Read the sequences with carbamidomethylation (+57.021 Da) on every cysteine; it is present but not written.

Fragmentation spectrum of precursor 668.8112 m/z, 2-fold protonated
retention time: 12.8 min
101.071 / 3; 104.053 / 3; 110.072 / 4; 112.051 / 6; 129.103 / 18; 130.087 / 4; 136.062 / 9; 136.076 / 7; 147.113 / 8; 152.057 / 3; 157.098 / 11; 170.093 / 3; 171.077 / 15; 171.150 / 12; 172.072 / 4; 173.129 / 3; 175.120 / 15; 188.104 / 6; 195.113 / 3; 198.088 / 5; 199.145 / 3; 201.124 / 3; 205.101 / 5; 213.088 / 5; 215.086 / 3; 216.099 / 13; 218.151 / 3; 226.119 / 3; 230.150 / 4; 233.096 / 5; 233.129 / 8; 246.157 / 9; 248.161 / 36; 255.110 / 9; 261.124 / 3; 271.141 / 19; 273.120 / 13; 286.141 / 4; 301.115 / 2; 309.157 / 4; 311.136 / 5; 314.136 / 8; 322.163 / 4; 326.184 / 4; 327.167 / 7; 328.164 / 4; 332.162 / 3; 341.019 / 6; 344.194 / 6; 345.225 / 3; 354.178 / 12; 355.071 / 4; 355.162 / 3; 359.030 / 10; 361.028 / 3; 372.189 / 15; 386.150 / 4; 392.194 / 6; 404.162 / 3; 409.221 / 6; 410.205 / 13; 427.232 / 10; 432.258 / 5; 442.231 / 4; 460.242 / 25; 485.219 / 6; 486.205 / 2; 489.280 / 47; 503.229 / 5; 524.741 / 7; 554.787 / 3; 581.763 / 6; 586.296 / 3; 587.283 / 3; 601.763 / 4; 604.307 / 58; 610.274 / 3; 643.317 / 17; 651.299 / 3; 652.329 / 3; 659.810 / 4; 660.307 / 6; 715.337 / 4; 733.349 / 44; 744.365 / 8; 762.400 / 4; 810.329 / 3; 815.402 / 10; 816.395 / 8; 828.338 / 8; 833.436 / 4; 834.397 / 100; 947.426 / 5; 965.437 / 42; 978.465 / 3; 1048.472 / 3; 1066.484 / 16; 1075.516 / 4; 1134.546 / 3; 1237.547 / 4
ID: VGNTMTEN(+0.98)GSVAR [99%]
Molecular formula: C52H89N17O22S
Cleavages seen: 12 of 12
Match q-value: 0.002
Measured neutral mass: 1335.608 Da
Fragment matches: y1 175.120, y2 246.157, y3 345.225, y4 432.258, y5 489.280, y6 604.307, y7 733.349, y8 834.397, y9 965.437, y10 1066.484, y12 1237.547, b2 157.098, b3 271.141, b4 372.189, b5 503.229, y6-H2O 586.296, y6-NH3 587.283, y7-H2O 715.337, y8-H2O 816.395, y9-H2O 947.426, y10-H2O 1048.472, y10-H2O(2+) 524.741, y11-H2O(2+) 581.763, y12-H2O(2+) 610.274, b4-H2O 354.178, b4-NH3 355.162, b5-H2O 485.219, b5-NH3 486.205, a2 129.103, a4 344.194, p-H2O(2+) 659.810, p-NH3(2+) 660.307, internal-GN 172.072, internal-NT-CO 188.104, internal-NT-H2O 198.088, internal-TM-CO 205.101, internal-TM-H2O 215.086, internal-NT 216.099, internal-TM 233.096, internal-GNT-H2O 255.110, internal-GNT 273.120, internal-GNTM 404.162, Imm-M 104.053

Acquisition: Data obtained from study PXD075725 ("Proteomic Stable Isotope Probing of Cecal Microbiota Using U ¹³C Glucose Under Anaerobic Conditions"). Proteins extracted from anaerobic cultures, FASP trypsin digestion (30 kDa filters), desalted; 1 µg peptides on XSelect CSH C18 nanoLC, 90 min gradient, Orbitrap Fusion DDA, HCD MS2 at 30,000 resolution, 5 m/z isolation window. Experimental condition: organism: mouse cecal microbiota; treatment: 100% U-13C glucose labelling; medium: deoxygenated M9 medium with 0.3 g/L sodium thioglycolate; setting: anaerobic incubation. The digest was prepared with trypsin. Spectra were acquired by HCD fragmentation; the instrument was Orbitrap Fusion Lumos.